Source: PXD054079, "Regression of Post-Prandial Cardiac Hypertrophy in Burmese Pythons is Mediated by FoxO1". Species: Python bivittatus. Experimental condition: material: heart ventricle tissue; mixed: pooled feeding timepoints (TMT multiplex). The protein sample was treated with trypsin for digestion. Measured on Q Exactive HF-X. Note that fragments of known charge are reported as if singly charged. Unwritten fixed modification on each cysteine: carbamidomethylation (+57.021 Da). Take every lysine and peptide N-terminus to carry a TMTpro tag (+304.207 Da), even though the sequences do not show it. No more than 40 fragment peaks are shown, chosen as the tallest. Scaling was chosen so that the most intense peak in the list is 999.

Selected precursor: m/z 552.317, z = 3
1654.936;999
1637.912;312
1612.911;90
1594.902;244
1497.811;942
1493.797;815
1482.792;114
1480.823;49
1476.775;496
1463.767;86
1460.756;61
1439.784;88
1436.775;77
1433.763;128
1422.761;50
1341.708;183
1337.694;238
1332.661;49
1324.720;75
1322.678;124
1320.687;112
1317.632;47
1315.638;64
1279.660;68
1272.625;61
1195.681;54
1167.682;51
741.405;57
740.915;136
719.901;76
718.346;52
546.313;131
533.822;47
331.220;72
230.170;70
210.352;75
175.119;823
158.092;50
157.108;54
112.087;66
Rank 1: AKEEEERR
Assignment confidence: likely
Close rivals: KAEEERER (long shot)
Annotation, assuming the first:
1654.936;999 (precursor)
1637.912;312 (unknown)
1612.911;90 (unknown)
1594.902;244 (unknown)
1497.811;942 (unknown)
1493.797;815 (unknown)
1482.792;114 (unknown)
1480.823;49 (b7)
1476.775;496 (unknown)
1463.767;86 (unknown)
1460.756;61 (unknown)
1439.784;88 (unknown)
1436.775;77 (unknown)
1433.763;128 (unknown)
1422.761;50 (unknown)
1341.708;183 (unknown)
1337.694;238 (unknown)
1332.661;49 (unknown)
1324.720;75 (b6)
1322.678;124 (unknown)
1320.687;112 (unknown)
1317.632;47 (unknown)
1315.638;64 (unknown)
1279.660;68 (unknown)
1272.625;61 (unknown)
1195.681;54 (b5)
1167.682;51 (a5)
741.405;57 (unknown)
740.915;136 (b7^2)
719.901;76 (unknown)
718.346;52 (y5)
546.313;131 (precursor-H2O^3)
533.822;47 (b4^2)
331.220;72 (y2)
230.170;70 (unknown)
210.352;75 (unknown)
175.119;823 (y1)
158.092;50 (y1-NH3)
157.108;54 (y1-H2O)
112.087;66 (imm R-NH3)